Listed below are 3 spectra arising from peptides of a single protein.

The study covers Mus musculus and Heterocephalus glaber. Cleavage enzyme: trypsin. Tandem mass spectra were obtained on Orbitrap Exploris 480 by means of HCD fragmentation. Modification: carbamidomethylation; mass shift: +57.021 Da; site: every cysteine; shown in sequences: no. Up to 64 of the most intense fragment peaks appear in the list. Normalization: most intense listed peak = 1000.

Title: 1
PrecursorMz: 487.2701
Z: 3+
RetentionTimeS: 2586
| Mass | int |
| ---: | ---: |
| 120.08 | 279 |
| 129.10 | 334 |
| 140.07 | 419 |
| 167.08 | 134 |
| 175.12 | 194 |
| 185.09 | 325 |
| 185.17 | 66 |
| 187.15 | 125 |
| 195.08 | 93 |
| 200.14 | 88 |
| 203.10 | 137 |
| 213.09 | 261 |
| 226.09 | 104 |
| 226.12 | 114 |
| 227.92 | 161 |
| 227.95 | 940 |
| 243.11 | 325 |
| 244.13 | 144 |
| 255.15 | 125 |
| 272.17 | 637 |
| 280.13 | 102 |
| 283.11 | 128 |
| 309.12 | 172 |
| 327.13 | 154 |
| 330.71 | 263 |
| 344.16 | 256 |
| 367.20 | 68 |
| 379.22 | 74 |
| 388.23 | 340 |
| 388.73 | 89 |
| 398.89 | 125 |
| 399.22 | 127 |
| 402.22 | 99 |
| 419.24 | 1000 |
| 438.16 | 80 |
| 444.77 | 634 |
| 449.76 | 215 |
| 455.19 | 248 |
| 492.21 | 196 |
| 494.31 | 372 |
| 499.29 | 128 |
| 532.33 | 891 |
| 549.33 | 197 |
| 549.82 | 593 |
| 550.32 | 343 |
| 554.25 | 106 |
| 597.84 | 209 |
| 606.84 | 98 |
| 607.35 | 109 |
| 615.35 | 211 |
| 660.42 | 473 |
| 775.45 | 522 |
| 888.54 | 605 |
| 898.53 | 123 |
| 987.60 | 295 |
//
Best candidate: ETNQVLDKLFPR
Assignment confidence: 99%
Fragment matches:
mz,ion
175.12,y1
272.17,y2
419.24,y3
532.33,y4
660.42,y5
330.71,y5^2
775.45,y6
388.23,y6^2
888.54,y7
444.77,y7^2
987.60,y8
494.31,y8^2
615.35,y10^2
255.15,y2-NH3
402.22,y3-NH3
379.22,y6-H2O^2
549.33,y9-H2O^2
549.82,y9-NH3^2
606.84,y10-NH3^2
213.09,b2-H2O
327.13,b3-H2O
455.19,b4-H2O
554.25,b5-H2O
203.10,a2
243.11,NQ internal
344.16,TNQ internal
120.08,immonium F

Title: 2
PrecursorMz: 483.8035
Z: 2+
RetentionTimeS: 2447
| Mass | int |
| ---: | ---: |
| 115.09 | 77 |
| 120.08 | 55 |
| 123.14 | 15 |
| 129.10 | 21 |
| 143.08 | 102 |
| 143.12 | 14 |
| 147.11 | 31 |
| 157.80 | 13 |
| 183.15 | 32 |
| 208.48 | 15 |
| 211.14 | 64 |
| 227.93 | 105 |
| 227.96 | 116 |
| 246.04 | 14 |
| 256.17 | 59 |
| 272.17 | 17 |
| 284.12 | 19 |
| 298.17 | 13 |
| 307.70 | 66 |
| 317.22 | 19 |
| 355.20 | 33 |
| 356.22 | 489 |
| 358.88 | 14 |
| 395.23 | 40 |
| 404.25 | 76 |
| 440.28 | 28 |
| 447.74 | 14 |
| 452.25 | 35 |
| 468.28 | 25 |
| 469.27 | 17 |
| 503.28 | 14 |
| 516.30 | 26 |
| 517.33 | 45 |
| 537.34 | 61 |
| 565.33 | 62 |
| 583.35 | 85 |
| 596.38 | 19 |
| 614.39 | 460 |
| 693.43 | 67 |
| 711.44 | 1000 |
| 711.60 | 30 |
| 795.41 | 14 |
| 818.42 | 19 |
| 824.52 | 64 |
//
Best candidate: AALPPLSGLK
Assignment confidence: 99%
Fragment matches:
mz,ion
147.11,y1
317.22,y3
404.25,y4
517.33,y5
614.39,y6
307.70,y6^2
711.44,y7
356.22,y7^2
824.52,y8
143.08,b2
256.17,b3
129.10,y1-H2O
596.38,y6-H2O
693.43,y7-H2O
115.09,a2
183.15,LP-CO internal
211.14,LP internal
355.20,PLSG internal
395.23,PPLS internal
452.25,PPLSG internal
468.28,PLSGL internal
565.33,PPLSGL internal

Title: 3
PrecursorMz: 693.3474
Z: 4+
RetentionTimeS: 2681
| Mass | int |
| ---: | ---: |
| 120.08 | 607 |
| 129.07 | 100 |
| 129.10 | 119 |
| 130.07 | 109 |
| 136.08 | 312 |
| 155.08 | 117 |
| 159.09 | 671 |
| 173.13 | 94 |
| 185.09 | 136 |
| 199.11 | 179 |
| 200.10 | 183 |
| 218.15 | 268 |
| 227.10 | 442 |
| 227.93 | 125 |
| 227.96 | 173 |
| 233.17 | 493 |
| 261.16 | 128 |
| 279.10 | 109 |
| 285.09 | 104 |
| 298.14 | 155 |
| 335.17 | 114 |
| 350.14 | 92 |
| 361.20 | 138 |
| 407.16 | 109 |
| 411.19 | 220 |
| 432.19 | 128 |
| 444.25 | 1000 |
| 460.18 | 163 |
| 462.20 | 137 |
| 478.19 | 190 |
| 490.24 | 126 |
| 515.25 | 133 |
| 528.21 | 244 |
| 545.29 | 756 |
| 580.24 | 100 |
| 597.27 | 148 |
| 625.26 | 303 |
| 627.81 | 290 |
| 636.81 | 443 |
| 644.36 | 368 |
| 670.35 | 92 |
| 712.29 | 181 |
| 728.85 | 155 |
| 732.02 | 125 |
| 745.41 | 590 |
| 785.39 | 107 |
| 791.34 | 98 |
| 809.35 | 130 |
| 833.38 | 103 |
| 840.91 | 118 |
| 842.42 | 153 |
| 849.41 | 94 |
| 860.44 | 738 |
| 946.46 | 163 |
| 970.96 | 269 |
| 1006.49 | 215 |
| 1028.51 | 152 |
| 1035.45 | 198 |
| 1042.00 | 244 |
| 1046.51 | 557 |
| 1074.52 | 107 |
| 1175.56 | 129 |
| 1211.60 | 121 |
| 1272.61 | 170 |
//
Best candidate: FLEGLQAAGWQTEKHQLEVDEWR
Assignment confidence: 99%
Fragment matches:
mz,ion
361.20,y2
490.24,y3
833.38,y6
946.46,y7
1074.52,y8
1211.60,y9
670.35,y10^2
785.39,y12^2
849.41,y13^2
970.96,y15^2
1006.49,y16^2
1042.00,y17^2
261.16,b2
840.91,y13-NH3^2
233.17,a2
200.10,AAG internal
120.08,immonium F
159.09,immonium W

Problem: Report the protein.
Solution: RUS1 family protein C16orf58 homolog (CUNH16orf58, G5BYB7, Heterocephalus glaber).

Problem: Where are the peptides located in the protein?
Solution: AALPPLSGLK (66-75), ETNQVLDKLFPR (423-434), FLEGLQAAGWQTEKHQLEVDEWR (435-457).

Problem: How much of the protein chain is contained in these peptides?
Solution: 45 of 469 residues (10%).